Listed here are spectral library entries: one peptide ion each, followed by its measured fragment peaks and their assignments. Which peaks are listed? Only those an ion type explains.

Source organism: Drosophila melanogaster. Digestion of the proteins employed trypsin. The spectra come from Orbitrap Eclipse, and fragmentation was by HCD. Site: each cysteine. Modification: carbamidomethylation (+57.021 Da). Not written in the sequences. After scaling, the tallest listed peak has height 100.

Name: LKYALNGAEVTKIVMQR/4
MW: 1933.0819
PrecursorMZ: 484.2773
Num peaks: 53
157.1332 4 AL-28 internal
172.0713 7 NG internal
173.0916 5 AE-28 internal
173.1279 4 VT-28 internal
175.1185 18 y(1)
183.1123 8 VT-18 internal
185.1279 4 AL internal
201.0865 5 AE internal
201.1228 18 VT internal
207.1123 12 YA-28 internal
212.1387 6 TK-18 internal
228.1336 7 LN internal
229.1179 5 EV internal
230.1494 31 TK internal
235.1071 14 YA internal
242.1856 7 b(2)
243.1078 6 NGA internal
258.1082 12 GAE internal
285.1558 4 LNG internal
286.1511 5 y(2)-17
303.1772 12 y(2)
343.2333 4 TKI internal
348.1913 5 YAL internal
363.2025 5 KYA internal
372.1504 5 NGAE internal
387.7360 16 y(6)(2+)
405.2495 5 b(3)
417.1901 3 y(3)-17
434.2172 47 y(3)
438.2593 24 y(7)(2+)
442.3013 5 VTKI internal
448.2911 6 a(4)
476.2858 21 b(4)
487.7936 21 y(8)(2+)
533.2859 88 y(4)
543.3096 20 y(9)-18(2+)
552.3151 30 y(9)(2+)
587.8337 8 y(10)(2+)
589.3713 5 b(5)
616.3439 26 y(11)(2+)
646.3695 100 y(5)
664.8523 8 y(12)-17(2+)
673.3660 16 y(12)(2+)
729.9056 4 y(13)(2+)
756.9171 4 y(14)-17(2+)
760.4332 9 b(7)
765.4260 4 y(14)(2+)
774.4638 39 y(6)
814.4467 4 b(8)-17
858.4892 5 y(7)-17
875.5112 60 y(7)
974.5801 15 y(8)
1103.6207 7 y(9)
Confidence: firm

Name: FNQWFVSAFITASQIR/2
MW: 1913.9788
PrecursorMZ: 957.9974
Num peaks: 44
159.0917 7 Imm-W
175.1189 12 y(1)
198.0874 2 SQ-18 internal
215.1392 3 IT internal
216.0983 3 SQ internal
234.1241 2 a(2)
242.1501 4 QI internal
243.1087 11 NQ internal
245.0924 4 b(2)-17
262.1193 17 b(2)
287.1512 5 QW-28 internal
288.2037 8 y(2)
306.1602 4 WF-28 internal
315.1451 5 QW internal
334.1547 5 WF internal
373.1504 5 b(3)-17
390.1775 32 b(3)
405.2135 2 FVSA internal
416.2621 3 y(3)
429.1882 6 NQW internal
462.2141 4 QWF internal
503.2939 11 y(4)
548.2616 3 a(4)
559.2318 5 b(4)-17
574.3312 6 y(5)
576.2568 15 b(4)
675.3785 22 y(6)
706.2956 2 b(5)-17
723.3254 8 b(5)
788.4622 21 y(7)
804.3769 2 b(6)-18
805.3714 2 b(6)-17
818.4326 2 y(14)-18(2+)
818.9327 3 y(14)-17(2+)
822.3925 4 b(6)
935.5290 35 y(8)
1006.5677 28 y(9)
1075.5912 3 y(10)-18
1093.5984 100 y(10)
1174.6627 3 y(11)-18
1192.6665 66 y(11)
1339.7346 76 y(12)
1525.8134 33 y(13)
1653.8864 2 y(14)
Confidence: firm

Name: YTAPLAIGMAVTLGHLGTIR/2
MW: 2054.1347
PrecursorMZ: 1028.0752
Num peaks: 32
175.1188 13 y(1)
247.1070 11 b(2)-18
282.1814 39 APL internal
318.1448 9 b(3)-18
353.2178 13 APLA internal
395.2653 9 PLAI internal
446.2721 6 y(4)
528.2817 4 b(5)-18
546.2922 4 b(5)
599.3192 4 b(6)-18
617.3299 8 b(6)
696.4161 11 y(6)
712.4042 6 b(7)-18
730.4185 5 b(7)
753.4360 23 y(7)
860.4965 10 y(17)(2+)
861.0014 19 y(17)(2+)+i
866.5181 9 y(8)
967.5654 23 y(9)
1066.6351 26 y(10)
1137.6703 25 y(11)
1138.6721 26 y(11)+i
1268.7118 18 y(12)
1308.7194 4 y(13)-17
1325.7338 91 y(13)
1326.7375 100 y(13)+i
1438.8226 29 y(14)
1439.8234 50 y(14)+i
1509.8539 15 y(15)
1510.8588 24 y(15)+i
1719.9814 8 y(17)
1720.9889 11 y(17)+i
Confidence: firm

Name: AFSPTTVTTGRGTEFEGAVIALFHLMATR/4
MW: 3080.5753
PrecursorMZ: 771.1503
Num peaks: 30
175.1186 11 y(1)
191.1175 100 a(2)
219.1126 49 b(2)
228.1343 7 GAV internal
306.1450 16 b(3)
347.2013 7 y(3)
364.6970 25 y(6)(2+)
438.2319 15 y(7)(2+)
478.2433 26 y(4)
494.7735 16 y(8)(2+)
530.2908 16 y(9)(2+)
586.8334 19 y(10)(2+)
591.3278 46 y(5)
686.3565 11 b(7)-18
700.3967 8 y(13)(2+)
728.3851 71 y(6)
793.4133 21 y(22)(3+)
826.4352 10 y(23)(3+)
826.7706 19 y(23)(3+)+i
860.1188 14 y(24)(3+)
860.4531 28 y(24)(3+)+i
875.4536 99 y(7)
926.1530 13 y(26)(3+)
955.1611 8 y(27)(3+)
988.5369 59 y(8)
1059.5734 94 y(9)
1172.6586 59 y(10)
1271.7258 16 y(11)
1289.6655 13 y(24)(2+)
1399.7831 8 y(13)
Confidence: firm

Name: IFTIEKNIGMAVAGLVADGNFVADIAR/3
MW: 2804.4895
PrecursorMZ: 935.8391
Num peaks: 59
171.1126 7 IG internal
175.1186 9 y(1)
228.1338 6 NI internal
233.1646 11 a(2)
242.1494 7 AVA internal
246.1556 10 y(2)
261.1598 10 b(2)
270.1806 3 GLV internal
286.1401 2 VAD internal
299.1714 3 AVAG internal
341.2172 3 VAGL internal
344.1960 4 b(3)-18
359.2404 21 y(3)
362.2079 9 b(3)
457.2795 4 b(4)-18
474.2665 10 y(4)
475.2916 2 b(4)
491.2484 4 FTIE internal
508.7928 2 b(9)(2+)
545.3036 19 y(5)
574.3120 8 b(10)(2+)
600.8277 5 b(11)-18(2+)
601.3231 6 b(11)-17(2+)
604.3329 5 b(5)
609.8311 25 b(11)(2+)
644.3715 18 y(6)
650.8571 2 b(12)-17(2+)
659.3647 9 b(12)(2+)
694.8836 8 b(13)(2+)
714.3891 4 b(14)-18(2+)
714.8838 4 b(14)-17(2+)
723.3924 8 b(14)(2+)
791.4394 12 y(7)
846.4716 4 b(7)
888.4643 3 y(8)-17
905.4836 12 y(8)
945.4764 3 y(9)-17
959.5511 9 b(8)
962.5043 51 y(9)
1016.5776 9 b(9)
1060.5065 5 y(10)-17
1077.5314 60 y(10)
1130.5663 5 y(11)-18
1131.5491 6 y(11)-17
1147.6149 9 b(10)
1148.5692 100 y(11)
1201.6306 2 b(11)-17
1218.6552 21 b(11)
1229.6193 2 y(12)-18
1230.6091 3 y(12)-17
1247.6371 45 y(12)
1317.7184 6 b(12)
1360.7236 8 y(13)
1388.7576 3 b(13)
1399.7386 2 y(14)-18
1417.7445 23 y(14)
1445.7808 10 b(14)
1488.7789 12 y(15)
1558.8538 4 b(15)
Confidence: firm

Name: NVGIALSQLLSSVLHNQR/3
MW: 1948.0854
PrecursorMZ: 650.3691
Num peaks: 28
157.1333 12 IA-28 internal
171.1125 6 GI internal
173.1281 31 LS-28 internal
185.1282 14 IA internal
186.1232 100 a(2)
201.1231 14 LS internal
214.1182 47 b(2)
216.0972 13 SQ internal
242.1493 24 QL internal
271.1402 28 b(3)
311.1712 7 LSQ-18 internal
329.1813 13 LSQ internal
384.2217 8 b(4)
417.2204 8 y(3)
442.2646 9 LSQL internal
554.2786 36 y(4)
667.3625 33 y(5)
691.3760 12 y(12)(2+)
747.9195 17 y(13)(2+)
766.4340 13 y(6)
783.4402 18 b(8)
853.4628 26 y(7)
868.4902 20 y(16)(2+)
940.4918 71 y(8)
1053.5752 48 y(9)
1166.6617 27 y(10)
1294.7191 13 y(11)
1381.7438 23 y(12)
Confidence: firm